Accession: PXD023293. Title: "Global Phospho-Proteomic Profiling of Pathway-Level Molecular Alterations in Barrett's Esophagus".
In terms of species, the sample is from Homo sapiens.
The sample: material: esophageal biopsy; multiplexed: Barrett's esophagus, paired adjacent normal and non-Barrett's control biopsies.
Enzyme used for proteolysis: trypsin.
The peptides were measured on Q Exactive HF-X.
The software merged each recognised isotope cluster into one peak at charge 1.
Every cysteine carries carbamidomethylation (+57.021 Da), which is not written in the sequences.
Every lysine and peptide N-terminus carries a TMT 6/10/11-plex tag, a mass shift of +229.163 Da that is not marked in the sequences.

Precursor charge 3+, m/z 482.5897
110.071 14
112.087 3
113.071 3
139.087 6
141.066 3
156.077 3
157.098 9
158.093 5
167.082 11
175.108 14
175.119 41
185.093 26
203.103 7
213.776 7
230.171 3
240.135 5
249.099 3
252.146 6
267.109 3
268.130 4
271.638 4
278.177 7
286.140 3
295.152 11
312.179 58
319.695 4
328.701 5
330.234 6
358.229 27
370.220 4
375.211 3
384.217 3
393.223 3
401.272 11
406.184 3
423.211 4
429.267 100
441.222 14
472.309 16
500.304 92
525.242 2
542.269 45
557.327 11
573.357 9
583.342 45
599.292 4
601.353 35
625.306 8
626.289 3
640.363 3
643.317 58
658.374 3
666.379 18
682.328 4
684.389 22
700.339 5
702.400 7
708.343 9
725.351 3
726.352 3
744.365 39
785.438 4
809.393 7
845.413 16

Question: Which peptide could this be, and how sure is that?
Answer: GAAATTTTTEHR
Conf.: 0.99

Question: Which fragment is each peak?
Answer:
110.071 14 Imm-H
112.087 3 Imm-R-NH3
113.071 3 ?
139.087 6 ?
141.066 3 ?
156.077 3 ?
157.098 9 ?
158.093 5 y1-NH3
167.082 11 ?
175.108 14 int(TT-CO)
175.119 41 y1
185.093 26 int(TT-H2O)
203.103 7 int(TT)
213.776 7 ?
230.171 3 cleaved tag
240.135 5 ?
249.099 3 int(EH-H2O)
252.146 6 ?
267.109 3 int(EH)
268.130 4 ?
271.638 4 y4 2+
278.177 7 ?
286.140 3 ?
295.152 11 y2-NH3
312.179 58 y2
319.695 4 ?
328.701 5 ?
330.234 6 a2
358.229 27 b2
370.220 4 ?
375.211 3 ?
384.217 3 ?
393.223 3 ?
401.272 11 a3
406.184 3 ?
423.211 4 y7 2+
429.267 100 b3
441.222 14 y3
472.309 16 a4
500.304 92 b4
525.242 2 y4-NH3
542.269 45 y4
557.327 11 ?
573.357 9 a5
583.342 45 b5-H2O
599.292 4 ?
601.353 35 b5
625.306 8 y5-H2O
626.289 3 y5-NH3
640.363 3 ?
643.317 58 y5
658.374 3 ?
666.379 18 ?
682.328 4 ?
684.389 22 b6-H2O
700.339 5 ?
702.400 7 b6
708.343 9 ?
725.351 3 ?
726.352 3 y6-H2O
744.365 39 y6
785.438 4 b7-H2O
809.393 7 ?
845.413 16 y7

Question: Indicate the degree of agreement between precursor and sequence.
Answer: The m/z should be 482.5897 in theory, so the error is 0.0 ppm.

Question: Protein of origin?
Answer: Serine/threonine-protein kinase WNK1 (WNK1, Q9H4A3), residues 67 to 78.

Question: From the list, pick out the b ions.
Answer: b2, b3, b4, b5 and b6.

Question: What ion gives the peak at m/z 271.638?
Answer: The signal at m/z 271.638 corresponds to y4 2+, namely the last 4 residues (TEHR), charge 2+.